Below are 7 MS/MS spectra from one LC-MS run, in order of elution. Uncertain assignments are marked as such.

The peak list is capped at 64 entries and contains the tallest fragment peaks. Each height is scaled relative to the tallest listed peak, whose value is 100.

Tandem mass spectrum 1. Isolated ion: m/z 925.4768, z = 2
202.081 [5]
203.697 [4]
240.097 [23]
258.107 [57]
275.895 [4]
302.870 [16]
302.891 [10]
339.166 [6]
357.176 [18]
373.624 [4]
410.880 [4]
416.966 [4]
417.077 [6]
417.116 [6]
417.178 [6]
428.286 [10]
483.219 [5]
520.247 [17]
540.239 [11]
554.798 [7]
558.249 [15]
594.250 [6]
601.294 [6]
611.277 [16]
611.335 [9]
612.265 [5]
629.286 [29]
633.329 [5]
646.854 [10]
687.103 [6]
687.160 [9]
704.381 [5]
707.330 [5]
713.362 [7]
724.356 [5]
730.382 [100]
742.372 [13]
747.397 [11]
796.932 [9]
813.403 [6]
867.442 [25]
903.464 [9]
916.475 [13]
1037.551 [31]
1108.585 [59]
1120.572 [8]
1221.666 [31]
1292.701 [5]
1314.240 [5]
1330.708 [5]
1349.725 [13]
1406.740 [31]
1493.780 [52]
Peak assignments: y(6) = 520.25, y(7) = 633.33, y(8) = 730.38, y(9) = 867.44, y(11) = 1037.55, y(12) = 1108.59, y(12)^2 = 554.80, y(13) = 1221.67, y(13)^2 = 611.34, y(14) = 1292.70, y(14)^2 = 646.85, y(15) = 1349.73, y(16) = 1406.74, y(17) = 1493.78, y(17)^2 = 747.40, y(18)^2 = 796.93, b(2) = 258.11, b(3) = 357.18, b(6) = 558.25, b(7) = 629.29, b(8) = 742.37, b(9) = 813.40, b(12) = 1120.57, b(14) = 1330.71, y(8)-17 = 713.36, b(2)-18 = 240.10, b(3)-18 = 339.17, b(5)-18 = 483.22, b(6)-18 = 540.24, b(7)-18 = 611.28, b(7)-17 = 612.27, b(8)-18 = 724.36, a(7) = 601.29, precursor-18^2 = 916.48, internal SGG = 202.08
Best match: [Acetyl]-TNVSGGAIALGHPLGGSGSR
Posterior probability: 55%
Not ruled out: nothing close
Observed mass: 1848.939 Da

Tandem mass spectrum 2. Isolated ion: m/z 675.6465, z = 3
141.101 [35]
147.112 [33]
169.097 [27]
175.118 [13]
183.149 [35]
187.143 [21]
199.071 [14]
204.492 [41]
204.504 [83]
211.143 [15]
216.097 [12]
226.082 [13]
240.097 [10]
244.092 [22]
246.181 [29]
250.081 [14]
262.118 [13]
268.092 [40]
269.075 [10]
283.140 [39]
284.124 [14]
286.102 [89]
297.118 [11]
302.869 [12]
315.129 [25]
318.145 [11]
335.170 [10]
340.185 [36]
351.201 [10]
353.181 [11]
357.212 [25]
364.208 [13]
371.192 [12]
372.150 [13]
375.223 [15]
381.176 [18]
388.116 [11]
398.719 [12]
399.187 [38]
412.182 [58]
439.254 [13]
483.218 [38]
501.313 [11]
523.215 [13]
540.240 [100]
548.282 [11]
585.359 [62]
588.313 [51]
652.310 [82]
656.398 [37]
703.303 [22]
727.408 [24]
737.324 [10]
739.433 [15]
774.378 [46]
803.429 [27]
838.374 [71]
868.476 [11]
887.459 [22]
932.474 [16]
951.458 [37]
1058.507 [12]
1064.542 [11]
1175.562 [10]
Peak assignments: y(1) = 147.11, y(2) = 246.18, y(3) = 375.22, y(5) = 585.36, y(6) = 656.40, y(7) = 803.43, y(8) = 932.47, y(10) = 1175.56, b(2) = 169.10, b(3) = 283.14, b(4) = 412.18, b(5) = 483.22, b(6) = 540.24, b(7) = 703.30, y(3)-18 = 357.21, y(7)-64 = 739.43, y(8)-64 = 868.48, b(6)-17 = 523.22, a(2) = 141.10, internal ANE-18 = 297.12, internal ANE = 315.13, internal PIE = 340.19, internal NEAG = 372.15, internal PIEV = 439.25
Best match: [Delta:H(2)C(2)]-AANEAGYFNEEM[Oxidation]APIEVK
Posterior probability: 90%
Not ruled out: nothing close
Observed mass: 2023.918 Da
Order not fixed by the main ion series: A1-A2, N9-E10, P14-I15

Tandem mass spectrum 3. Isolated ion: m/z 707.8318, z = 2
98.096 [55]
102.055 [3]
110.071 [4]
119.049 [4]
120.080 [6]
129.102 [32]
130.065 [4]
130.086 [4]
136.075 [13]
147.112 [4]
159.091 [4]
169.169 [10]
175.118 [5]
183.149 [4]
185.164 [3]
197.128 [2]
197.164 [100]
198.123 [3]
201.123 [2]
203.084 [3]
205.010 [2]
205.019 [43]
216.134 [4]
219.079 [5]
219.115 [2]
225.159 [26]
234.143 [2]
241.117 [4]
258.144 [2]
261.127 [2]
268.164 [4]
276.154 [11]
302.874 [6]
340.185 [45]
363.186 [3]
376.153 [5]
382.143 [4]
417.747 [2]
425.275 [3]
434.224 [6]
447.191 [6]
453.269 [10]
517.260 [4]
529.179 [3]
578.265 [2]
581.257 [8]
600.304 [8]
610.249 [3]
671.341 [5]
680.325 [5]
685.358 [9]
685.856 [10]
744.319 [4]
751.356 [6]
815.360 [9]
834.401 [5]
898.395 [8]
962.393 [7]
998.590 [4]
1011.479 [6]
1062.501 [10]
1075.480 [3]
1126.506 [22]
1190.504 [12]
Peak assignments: y(2) = 276.15, y(3) = 363.19, y(4) = 434.22, y(5) = 581.26, y(6) = 744.32, y(7) = 815.36, b(5) = 600.30, b(6) = 671.34, b(7) = 834.40, y(2)-18 = 258.14, y(5)-64 = 517.26, y(6)-64 = 680.33, y(7)-64 = 751.36, immonium E = 102.06, immonium Y = 136.08
Best match: [Acetyl]-VVDLMAYM[Oxidation]ASKE
Posterior probability: 40%
Not ruled out: nothing close
Observed mass: 1413.649 Da

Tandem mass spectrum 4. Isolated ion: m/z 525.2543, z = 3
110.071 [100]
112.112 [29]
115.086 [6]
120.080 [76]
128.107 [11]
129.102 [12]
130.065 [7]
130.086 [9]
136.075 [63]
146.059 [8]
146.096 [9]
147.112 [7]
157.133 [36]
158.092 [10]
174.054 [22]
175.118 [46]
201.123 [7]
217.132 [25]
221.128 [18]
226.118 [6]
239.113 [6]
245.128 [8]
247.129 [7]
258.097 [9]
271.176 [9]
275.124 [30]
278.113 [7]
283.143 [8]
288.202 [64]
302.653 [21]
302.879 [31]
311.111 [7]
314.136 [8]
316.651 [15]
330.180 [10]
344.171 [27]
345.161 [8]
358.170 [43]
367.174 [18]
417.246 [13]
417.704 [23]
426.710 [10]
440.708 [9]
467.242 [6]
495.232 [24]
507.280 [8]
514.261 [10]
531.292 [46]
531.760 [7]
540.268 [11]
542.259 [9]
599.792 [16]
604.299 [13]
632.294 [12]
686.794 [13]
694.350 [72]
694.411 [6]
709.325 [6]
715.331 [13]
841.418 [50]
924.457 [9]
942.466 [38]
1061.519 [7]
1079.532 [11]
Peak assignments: y(1) = 175.12, y(2) = 288.20, y(3) = 417.25, y(4) = 531.29, y(5) = 694.35, y(6) = 841.42, y(7) = 942.47, y(8) = 1079.53, y(8)^2 = 540.27, b(3) = 495.23, b(4) = 632.29, b(4)^2 = 316.65, b(5)^2 = 367.17, b(6)^2 = 440.71, y(1)-17 = 158.09, y(2)-17 = 271.18, y(4)-17 = 514.26, y(7)-18 = 924.46, y(8)-18 = 1061.52, y(8)-17^2 = 531.76, b(5)-18 = 715.33, b(5)-18^2 = 358.17, internal HT = 239.11, internal YN = 278.11, immonium H = 110.07, immonium F = 120.08, immonium Y = 136.08
Best match: IW[Dioxidation]YHTFYNELR
Posterior probability: 85%
Not ruled out: nothing close
Observed mass: 1572.741 Da
Order not fixed by the main ion series: I1-Y3

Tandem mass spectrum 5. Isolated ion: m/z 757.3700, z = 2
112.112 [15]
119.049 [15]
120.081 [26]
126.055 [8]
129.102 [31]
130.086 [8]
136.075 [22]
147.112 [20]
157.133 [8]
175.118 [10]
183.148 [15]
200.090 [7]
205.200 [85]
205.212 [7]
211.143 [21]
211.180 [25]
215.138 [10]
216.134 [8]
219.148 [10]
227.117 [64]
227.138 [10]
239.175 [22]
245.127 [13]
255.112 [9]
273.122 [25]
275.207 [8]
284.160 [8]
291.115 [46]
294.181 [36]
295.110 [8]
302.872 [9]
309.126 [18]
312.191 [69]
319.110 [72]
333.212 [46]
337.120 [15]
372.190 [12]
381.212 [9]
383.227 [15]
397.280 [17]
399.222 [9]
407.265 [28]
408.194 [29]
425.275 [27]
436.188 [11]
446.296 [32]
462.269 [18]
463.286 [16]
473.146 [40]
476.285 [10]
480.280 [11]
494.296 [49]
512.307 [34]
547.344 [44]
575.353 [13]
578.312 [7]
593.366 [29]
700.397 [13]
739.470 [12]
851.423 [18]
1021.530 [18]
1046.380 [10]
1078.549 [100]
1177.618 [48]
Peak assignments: y(1) = 147.11, y(2) = 275.21, y(4) = 463.29, y(5) = 578.31, y(7) = 851.42, y(9) = 1021.53, y(10) = 1078.55, y(11) = 1177.62, b(2) = 337.12, b(3) = 436.19, y(1)-18 = 129.10, y(1)-17 = 130.09, b(2)-64 = 273.12, b(2)-18 = 319.11, b(3)-64 = 372.19, a(2) = 309.13, a(3) = 408.19, immonium F = 120.08
Best match: [Acetyl]-M[Oxidation]FVGGLSWDTSKK
Posterior probability: 65%
Not ruled out: nothing close
Observed mass: 1512.725 Da

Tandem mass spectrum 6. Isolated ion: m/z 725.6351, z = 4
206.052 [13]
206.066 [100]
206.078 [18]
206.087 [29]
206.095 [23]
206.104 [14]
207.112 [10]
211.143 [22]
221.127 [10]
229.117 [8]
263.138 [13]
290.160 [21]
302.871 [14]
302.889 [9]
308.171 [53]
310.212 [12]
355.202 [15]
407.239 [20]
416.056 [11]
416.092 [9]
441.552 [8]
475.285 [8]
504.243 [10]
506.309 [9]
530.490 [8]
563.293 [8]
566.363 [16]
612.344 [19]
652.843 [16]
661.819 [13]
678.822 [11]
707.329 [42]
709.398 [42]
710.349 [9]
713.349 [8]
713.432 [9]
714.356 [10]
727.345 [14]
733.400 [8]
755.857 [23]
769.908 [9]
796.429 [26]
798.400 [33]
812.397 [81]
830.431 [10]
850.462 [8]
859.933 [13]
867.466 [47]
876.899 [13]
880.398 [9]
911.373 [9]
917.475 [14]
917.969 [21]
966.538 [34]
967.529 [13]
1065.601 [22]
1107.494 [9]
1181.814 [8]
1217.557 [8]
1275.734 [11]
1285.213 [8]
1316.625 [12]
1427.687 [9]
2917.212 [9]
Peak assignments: y(5) = 475.29, y(6) = 612.34, y(7) = 709.40, y(7)^2 = 355.20, y(8) = 796.43, y(9) = 867.47, y(10) = 966.54, y(11) = 1065.60, y(13) = 1275.73, b(3) = 308.17, b(4) = 407.24, b(5) = 506.31, b(11)^2 = 678.82, b(12)^2 = 707.33, b(13)^2 = 755.86, b(13)^3 = 504.24, b(14)^2 = 812.40, b(16)^2 = 917.48, b(3)-18 = 290.16, internal PL = 211.14, internal VE = 229.12, internal PIV = 310.21, internal PHGALS = 563.29, b(16)^2 iso1 = 917.97
Best match: GLHVVEFREEC[Carbamidomethyl]GPLPIVVASPHGALSK with an M+1 precursor
Posterior probability: 99%
Not ruled out: nothing close
Observed mass: 2898.511 Da (M+1 peak)
Order not fixed by the main ion series: G1-H3, E6-C11, P15-I16, G23-K27

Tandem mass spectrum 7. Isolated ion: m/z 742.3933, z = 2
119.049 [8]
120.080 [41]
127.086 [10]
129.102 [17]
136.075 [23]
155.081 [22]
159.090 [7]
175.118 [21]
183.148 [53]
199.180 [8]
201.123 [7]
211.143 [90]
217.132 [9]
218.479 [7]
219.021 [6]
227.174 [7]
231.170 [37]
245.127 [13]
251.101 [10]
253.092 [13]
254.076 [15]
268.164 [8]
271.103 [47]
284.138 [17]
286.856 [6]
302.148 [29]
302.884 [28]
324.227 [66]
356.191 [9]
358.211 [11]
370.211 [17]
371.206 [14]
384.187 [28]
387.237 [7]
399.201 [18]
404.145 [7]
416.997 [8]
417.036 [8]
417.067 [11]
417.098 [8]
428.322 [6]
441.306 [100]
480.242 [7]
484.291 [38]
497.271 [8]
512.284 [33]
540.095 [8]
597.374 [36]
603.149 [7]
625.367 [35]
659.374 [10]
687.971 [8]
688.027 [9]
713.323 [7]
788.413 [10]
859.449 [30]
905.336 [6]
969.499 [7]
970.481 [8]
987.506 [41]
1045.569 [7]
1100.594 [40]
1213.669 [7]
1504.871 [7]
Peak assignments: y(1) = 175.12, y(5) = 659.37, y(6) = 788.41, y(7) = 859.45, y(8) = 987.51, y(9) = 1100.59, y(10) = 1213.67, b(2) = 271.10, b(3) = 384.19, b(4) = 497.27, y(8)-18 = 969.50, y(8)-17 = 970.48, b(2)-18 = 253.09, b(2)-17 = 254.08, b(4)-17 = 480.24, a(3) = 356.19
Best match: [Acetyl]-NNLLQAELEELR
Posterior probability: 60%
Not ruled out: nothing close
Observed mass: 1482.772 Da

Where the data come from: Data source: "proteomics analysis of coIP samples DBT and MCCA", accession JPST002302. Source organism: Mus musculus. Digested with trypsin. Instrument: Q Exactive (fragmentation by HCD).